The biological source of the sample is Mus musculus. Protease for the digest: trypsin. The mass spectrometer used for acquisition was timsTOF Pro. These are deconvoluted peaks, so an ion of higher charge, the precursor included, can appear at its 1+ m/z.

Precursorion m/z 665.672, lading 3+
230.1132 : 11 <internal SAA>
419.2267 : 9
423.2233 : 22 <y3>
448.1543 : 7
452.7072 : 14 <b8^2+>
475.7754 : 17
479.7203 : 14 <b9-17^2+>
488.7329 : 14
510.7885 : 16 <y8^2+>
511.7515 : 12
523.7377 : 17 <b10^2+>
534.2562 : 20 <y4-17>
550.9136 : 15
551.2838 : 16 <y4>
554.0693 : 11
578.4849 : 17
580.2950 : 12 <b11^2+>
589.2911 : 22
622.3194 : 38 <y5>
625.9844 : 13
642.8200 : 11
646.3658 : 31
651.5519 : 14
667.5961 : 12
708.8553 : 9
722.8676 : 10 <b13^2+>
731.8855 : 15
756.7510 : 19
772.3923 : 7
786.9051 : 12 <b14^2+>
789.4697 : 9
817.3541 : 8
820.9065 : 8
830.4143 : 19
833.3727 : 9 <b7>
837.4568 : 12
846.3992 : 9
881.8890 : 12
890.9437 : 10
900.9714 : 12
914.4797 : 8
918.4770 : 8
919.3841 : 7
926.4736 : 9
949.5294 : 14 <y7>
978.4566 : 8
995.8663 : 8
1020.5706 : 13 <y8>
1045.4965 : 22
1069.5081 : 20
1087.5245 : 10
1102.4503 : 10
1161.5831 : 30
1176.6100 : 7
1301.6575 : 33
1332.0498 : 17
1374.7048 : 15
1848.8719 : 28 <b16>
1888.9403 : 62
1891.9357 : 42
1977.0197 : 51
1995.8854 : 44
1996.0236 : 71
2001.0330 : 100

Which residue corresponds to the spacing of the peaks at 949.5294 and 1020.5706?
For a gap of 71.0412, the match is alanine (A), with residue mass 71.0371.

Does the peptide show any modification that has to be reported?
Yes, record hydroxyisobutyrylation on K12.

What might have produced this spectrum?
LKDEEMSAAAIK[+86.0368]AQFEK
Confidence: good
Close rivals: -

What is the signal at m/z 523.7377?
The m/z 523.7377 peak is b10^2+, meaning the first 10 residues (LKDEEMSAAA), charge 2+.

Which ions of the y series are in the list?
y3, y4, y5, y7 and y8.

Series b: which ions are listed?
b7, b8, b10, b11, b13, b14 and b16.